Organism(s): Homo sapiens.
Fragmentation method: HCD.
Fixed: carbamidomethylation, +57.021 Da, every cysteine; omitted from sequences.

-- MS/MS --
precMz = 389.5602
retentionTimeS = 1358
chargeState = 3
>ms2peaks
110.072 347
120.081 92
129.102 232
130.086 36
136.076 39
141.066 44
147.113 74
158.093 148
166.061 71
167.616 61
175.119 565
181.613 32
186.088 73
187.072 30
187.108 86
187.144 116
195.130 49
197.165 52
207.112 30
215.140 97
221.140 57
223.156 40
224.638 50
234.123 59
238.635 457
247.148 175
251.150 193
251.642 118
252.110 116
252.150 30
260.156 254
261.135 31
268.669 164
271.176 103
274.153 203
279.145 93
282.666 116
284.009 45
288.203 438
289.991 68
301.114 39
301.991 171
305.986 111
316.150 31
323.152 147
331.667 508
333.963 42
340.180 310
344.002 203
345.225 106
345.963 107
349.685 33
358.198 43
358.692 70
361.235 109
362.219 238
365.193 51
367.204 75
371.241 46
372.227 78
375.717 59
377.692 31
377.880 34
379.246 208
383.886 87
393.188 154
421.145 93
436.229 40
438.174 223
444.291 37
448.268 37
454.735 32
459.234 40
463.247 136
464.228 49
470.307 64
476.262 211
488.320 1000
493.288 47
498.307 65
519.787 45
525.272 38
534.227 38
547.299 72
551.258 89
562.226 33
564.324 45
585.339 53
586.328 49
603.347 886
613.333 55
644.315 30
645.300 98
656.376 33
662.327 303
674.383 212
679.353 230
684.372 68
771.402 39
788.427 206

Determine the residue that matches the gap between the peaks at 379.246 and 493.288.
For a gap of 114.042, the match is asparagine (N), with residue mass 114.043.

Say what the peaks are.
175.119 y1+, 288.203 y2+, 195.130 y3++, 488.320 y4+, 603.347 y5+, 674.383 y6+, 788.427 y7+, 463.247 y8++, 519.787 y9++, 379.246 b3+, 493.288 b4+, 247.148 b4++, 564.324 b5+, 282.666 b5++, 679.353 b6+, 340.180 b6++, 158.093 y1-NH3+, 271.176 y2-NH3+, 371.241 y3-H2O+, 372.227 y3-NH3+, 470.307 y4-H2O+, 585.339 y5-H2O+, 656.376 y6-H2O+, 771.402 y7-NH3+, 454.735 y8-NH3++, 361.235 b3-H2O+, 362.219 b3-NH3+, 181.613 b3-NH3++, 476.262 b4-NH3+, 238.635 b4-NH3++, 547.299 b5-NH3+, 274.153 b5-NH3++, 662.327 b6-NH3+, 331.667 b6-NH3++, 383.886 precursor-NH3+++, 186.088 internal NA, 187.072 internal AD, 187.144 internal TL-CO, 215.140 internal TL, 223.156 internal IH-CO, 251.150 internal IH, 252.110 internal HN, 301.114 internal NAD, 316.150 internal DVT, 365.193 internal IHN, 436.229 internal IHNA, 438.174 internal HNAD, 110.072 imm H

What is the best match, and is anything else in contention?
KIHNADVTLR
Assignment confidence: confident

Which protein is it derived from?
Developmentally-regulated GTP-binding protein 1 (DRG1, Q9Y295), residues 213 to 222.

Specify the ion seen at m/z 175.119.
You are looking at y1+ at m/z 175.119, which corresponds to the last residue (R), charge 1+.

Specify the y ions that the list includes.
y1, y2, y3, y4, y5, y6, y7, y8 and y9.

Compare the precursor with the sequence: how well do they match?
The error is +1.7 ppm, given a calculated m/z of 389.5595.